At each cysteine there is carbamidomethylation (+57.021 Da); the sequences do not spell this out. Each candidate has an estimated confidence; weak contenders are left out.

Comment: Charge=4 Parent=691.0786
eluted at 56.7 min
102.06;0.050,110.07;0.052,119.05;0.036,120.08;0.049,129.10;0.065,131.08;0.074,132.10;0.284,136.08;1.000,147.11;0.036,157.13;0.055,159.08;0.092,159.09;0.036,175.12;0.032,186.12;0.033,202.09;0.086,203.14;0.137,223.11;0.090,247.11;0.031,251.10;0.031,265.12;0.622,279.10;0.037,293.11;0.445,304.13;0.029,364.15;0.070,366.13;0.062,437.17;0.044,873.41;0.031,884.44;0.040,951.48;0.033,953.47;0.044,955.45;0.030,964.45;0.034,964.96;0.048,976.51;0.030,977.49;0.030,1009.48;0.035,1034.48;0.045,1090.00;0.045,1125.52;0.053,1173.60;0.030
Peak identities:
m/z 132.10: y1
m/z 203.14: y2
m/z 1173.60: y11
m/z 293.11: b2
m/z 364.15: b3
m/z 265.12: a2
m/z 131.08: internal AS-CO
m/z 159.08: internal AS
m/z 186.12: internal GK
m/z 223.11: internal SY-CO
m/z 251.10: internal SY
m/z 279.10: internal YD
m/z 366.13: internal SYD
m/z 437.17: internal ASYD
m/z 102.06: immonium E
m/z 110.07: immonium H
m/z 136.08: immonium Y
Sequence: YEASYDMSDVGKLEPVHNHGELSAI
Match probability: 0.90
Mods: none
Calculated mass: 2760.2701 Da
Error: +5.5 ppm
Share of listed intensity explained: 77%
Cleavages seen: 5 of 24
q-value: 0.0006
Source protein: ATP-dependent 6-phosphofructokinase, platelet type (Pfkp, P47860)
Location: 764-788
Organism: Rattus norvegicus

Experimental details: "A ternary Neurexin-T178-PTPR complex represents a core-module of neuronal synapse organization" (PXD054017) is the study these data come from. Organisms in this study: Mus musculus and Rattus norvegicus. Proteins were proteolysed with trypsin. The method of fragmentation was HCD.